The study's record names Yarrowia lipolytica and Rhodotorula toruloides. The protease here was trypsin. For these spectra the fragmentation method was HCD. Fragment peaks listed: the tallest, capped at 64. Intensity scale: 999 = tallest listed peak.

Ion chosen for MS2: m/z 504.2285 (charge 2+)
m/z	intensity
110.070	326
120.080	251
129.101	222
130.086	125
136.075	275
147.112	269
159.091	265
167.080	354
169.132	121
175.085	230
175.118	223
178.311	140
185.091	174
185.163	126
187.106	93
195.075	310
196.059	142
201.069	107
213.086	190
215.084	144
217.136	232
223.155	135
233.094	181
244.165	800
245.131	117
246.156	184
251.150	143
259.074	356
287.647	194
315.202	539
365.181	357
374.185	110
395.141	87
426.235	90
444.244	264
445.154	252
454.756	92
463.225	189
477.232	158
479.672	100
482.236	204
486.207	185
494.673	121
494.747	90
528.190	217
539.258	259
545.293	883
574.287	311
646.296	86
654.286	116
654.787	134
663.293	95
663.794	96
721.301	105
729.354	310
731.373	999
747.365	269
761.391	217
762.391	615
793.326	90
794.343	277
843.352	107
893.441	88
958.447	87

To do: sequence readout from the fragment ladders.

The precursor is at m/z 504.2285, its charge is 2+, and its neutral mass is 1006.442 Da.

y-ion series, C-terminus onward, starting at 19.018 (water plus a proton):
y1 147.112: +128.094 = K
y2 244.165: +97.053 = P
y3 315.202: +71.037 = A
y4 444.244: +129.042 = E
y5 545.293: +101.049 = T
y6 731.373: +186.080 = W
Remainder from the last y ion to MH+: 276.08 = a gap consistent with E + M(+15.99)

These steps get as far as {276.08}WTEAPK, leaving the gaps open.

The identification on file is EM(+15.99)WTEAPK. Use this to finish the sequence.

EM(+15.99) weighs 276.078, for the gap of 276.08.
Its calculated mass is 1006.443 Da, and the precursor gives 1006.442.

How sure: 99%
Fragment assignments:
* 129.101 = y1-H2O
* 130.086 = y1-NH3
* 147.112 = y1
* 159.091 = imm W
* 213.086 = b2-CH4SO
* 244.165 = y2
* 259.074 = b2-H2O
* 315.202 = y3
* 426.235 = y4-H2O
* 444.244 = y4
* 445.154 = b3-H2O
* 545.293 = y5
* 731.373 = y6